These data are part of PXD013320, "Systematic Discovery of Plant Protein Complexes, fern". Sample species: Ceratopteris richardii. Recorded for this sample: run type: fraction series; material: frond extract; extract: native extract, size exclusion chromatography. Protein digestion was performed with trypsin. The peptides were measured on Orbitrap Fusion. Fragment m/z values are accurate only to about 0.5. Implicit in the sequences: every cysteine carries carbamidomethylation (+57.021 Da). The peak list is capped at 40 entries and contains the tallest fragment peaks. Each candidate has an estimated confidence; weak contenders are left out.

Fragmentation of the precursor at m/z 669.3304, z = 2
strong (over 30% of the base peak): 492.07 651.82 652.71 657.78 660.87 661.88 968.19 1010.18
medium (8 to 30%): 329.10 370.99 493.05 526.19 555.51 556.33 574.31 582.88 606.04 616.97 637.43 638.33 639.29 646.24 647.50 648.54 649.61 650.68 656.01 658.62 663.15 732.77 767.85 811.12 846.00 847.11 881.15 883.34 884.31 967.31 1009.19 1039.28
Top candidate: DLAASAM[+15.9949]GIYGPR (prob. 90%)
Modifications: oxidation on M7; Molecular formula: C57H92N16O19S; Monoisotopic mass: 1336.6445 Da; Precursor mass error: +1.3 ppm; Explained intensity: 11%; Cleavages seen: 3 of 12; Species: Ceratopteris richardii; Precursor neutral mass: 1336.646 Da; Residues the ladder does not order: D1-A4, S5-I9, G11-R13
Interpreted peaks: y(3) 329.10, b(4) 370.99, y(4) 492.07, y(9) 967.31, b(10) 1009.19